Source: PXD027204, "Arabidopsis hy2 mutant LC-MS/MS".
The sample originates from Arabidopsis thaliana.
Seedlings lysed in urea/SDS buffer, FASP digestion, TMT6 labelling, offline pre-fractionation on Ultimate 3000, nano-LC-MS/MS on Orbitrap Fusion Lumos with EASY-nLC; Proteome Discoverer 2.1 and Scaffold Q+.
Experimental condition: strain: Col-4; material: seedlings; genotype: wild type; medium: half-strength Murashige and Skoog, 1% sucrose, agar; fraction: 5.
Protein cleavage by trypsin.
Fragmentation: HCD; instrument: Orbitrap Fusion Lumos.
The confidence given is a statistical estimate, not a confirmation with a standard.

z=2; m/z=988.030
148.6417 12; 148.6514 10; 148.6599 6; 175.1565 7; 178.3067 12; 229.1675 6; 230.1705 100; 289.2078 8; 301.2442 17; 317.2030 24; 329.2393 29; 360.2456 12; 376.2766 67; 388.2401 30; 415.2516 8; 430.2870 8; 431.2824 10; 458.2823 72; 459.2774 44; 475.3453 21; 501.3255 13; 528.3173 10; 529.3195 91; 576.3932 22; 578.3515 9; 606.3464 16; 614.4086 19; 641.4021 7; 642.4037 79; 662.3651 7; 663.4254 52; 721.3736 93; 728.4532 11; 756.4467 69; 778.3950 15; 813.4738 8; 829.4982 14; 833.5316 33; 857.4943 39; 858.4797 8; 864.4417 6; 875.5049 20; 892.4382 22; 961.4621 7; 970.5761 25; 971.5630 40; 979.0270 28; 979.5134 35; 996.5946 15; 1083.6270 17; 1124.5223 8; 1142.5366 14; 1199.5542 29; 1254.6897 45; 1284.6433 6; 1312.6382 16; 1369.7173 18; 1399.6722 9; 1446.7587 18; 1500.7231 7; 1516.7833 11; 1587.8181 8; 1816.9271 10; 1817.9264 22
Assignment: (+229.16)-SAAFDGNSYGISTVK(+229.16)
Reliability: firm, 99%
Mods: a TMT 6/10/11-plex tag on the N-terminus and a TMT 6/10/11-plex tag on K15
Elemental formula: C82[13C]8H141N19[15N]2O28
Calculated monoisotopic mass: 1974.0464 Da
Explained intensity: 55%
Observed mass: 1974.045 Da
Fragment matches:
- 230.1705: tag ion
- 289.2078: a1
- 317.2030: b1
- 360.2456: a2
- 376.2766: y1
- 388.2401: b2
- 431.2824: a3
- 459.2774: b3
- 475.3453: y2
- 576.3932: y3
- 578.3515: a4
- 606.3464: b4
- 663.4254: y4
- 721.3736: b5
- 778.3950: b6
- 833.5316: y6
- 864.4417: a7
- 892.4382: b7
- 961.4621: b8-H2O
- 979.0270: prec-H2O(2+)
- 979.5134: prec-NH3(2+)
- 996.5946: y7
- 1083.6270: y8
- 1124.5223: b9-H2O
- 1142.5366: b9
- 1199.5542: b10
- 1254.6897: y10
- 1284.6433: a11
- 1312.6382: b11
- 1369.7173: y11
- 1399.6722: b12
- 1500.7231: b13
- 1516.7833: y12
- 1587.8181: y13